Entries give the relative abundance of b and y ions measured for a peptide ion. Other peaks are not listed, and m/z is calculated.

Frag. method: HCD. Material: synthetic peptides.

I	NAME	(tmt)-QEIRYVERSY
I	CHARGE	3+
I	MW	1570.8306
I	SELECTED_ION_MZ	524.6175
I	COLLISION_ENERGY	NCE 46
#m/z  Int.  assignment
182.081  19  y1
269.113  12  y2
358.229  64  b1
378.732  26  b4^2
425.214  16  y3
460.264  14  b5^2
487.271  100  b2
509.798  7  b6^2
543.291  9  y8^2
554.257  13  y4
574.319  15  b7^2
600.355  18  b3
653.325  45  y5
816.389  27  y6

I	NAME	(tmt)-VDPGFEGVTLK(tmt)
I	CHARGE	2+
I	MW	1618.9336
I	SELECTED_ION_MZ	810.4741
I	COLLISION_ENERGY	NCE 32
#m/z  Int.  assignment
329.239  16  b1
376.276  13  y1
444.266  100  b2
489.360  7  y2
588.845  2  y9^2
590.407  13  y3
598.340  2  b4
646.358  1  y10^2
689.476  2  y4
745.408  4  b5
746.497  12  y5
874.451  6  b6
875.540  5  y6
931.472  3  b7
1022.608  4  y7
1030.541  5  b8
1079.630  3  y8
1131.588  3  b9
1176.683  71  y9
1244.672  4  b10
1291.710  10  y10

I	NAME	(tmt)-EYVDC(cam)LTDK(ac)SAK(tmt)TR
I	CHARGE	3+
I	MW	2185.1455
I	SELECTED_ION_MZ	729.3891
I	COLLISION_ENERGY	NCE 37
#m/z  Int.  assignment
175.119  31  y1
276.167  6  y2
317.216  1  y3^2
352.734  3  y4^2
359.213  47  b1
396.250  8  y5^2
481.303  100  y6^2
522.276  36  b2
538.817  6  y7^2
589.341  6  y8^2
621.345  25  b3
633.424  3  y3
645.883  5  y9^2
704.462  5  y4
725.898  33  y10^2
736.371  67  b4
783.411  9  y11^2
791.494  15  y5
832.946  6  y12^2
896.402  27  b5
914.477  15  y13^2
956.000  2  b12^2
961.599  15  y6
1009.486  9  b6
1076.626  11  y7
1110.534  4  b7
1177.674  14  y8
1225.561  19  b8
1290.758  4  y9
1450.789  3  y10
1565.815  4  y11

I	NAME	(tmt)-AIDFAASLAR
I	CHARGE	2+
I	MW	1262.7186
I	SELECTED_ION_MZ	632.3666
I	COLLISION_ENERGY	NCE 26
#m/z  Int.  assignment
175.119  36  y1
301.207  22  b1
414.291  16  b2
517.309  6  y5
529.318  100  b3
588.346  6  y6
676.387  6  b4
735.415  96  y7
747.424  10  b5
818.461  12  b6
850.442  22  y8
905.493  14  b7
963.526  25  y9
1018.577  8  b8
1089.614  28  b9

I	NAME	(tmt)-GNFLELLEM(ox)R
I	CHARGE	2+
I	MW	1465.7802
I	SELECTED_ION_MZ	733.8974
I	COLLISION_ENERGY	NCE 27
#m/z  Int.  assignment
175.119  25  y1
287.192  7  b1
322.154  71  y2
401.235  12  b2
451.197  5  y3
548.303  14  b3
564.281  4  y4
661.387  15  b4
677.365  29  y5
790.430  56  b5
806.408  7  y6
903.514  36  b6
919.492  8  y7
1016.598  37  b7
1066.560  5  y8
1145.640  100  b8
1292.676  12  b9

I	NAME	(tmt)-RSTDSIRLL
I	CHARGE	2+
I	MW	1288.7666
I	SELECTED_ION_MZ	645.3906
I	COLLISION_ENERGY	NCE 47
#m/z  Int.  assignment
132.102  11  y1
245.186  16  y2
345.193  100  b4^2
386.271  26  b1
388.709  36  b5^2
401.287  17  y3
445.251  9  b6^2
514.371  7  y4
523.301  14  b7^2
574.351  13  b3
579.843  5  b8^2
601.403  72  y5
689.378  77  b4
716.430  4  y6
776.410  21  b5
817.478  6  y7
889.494  18  b6
904.510  18  y8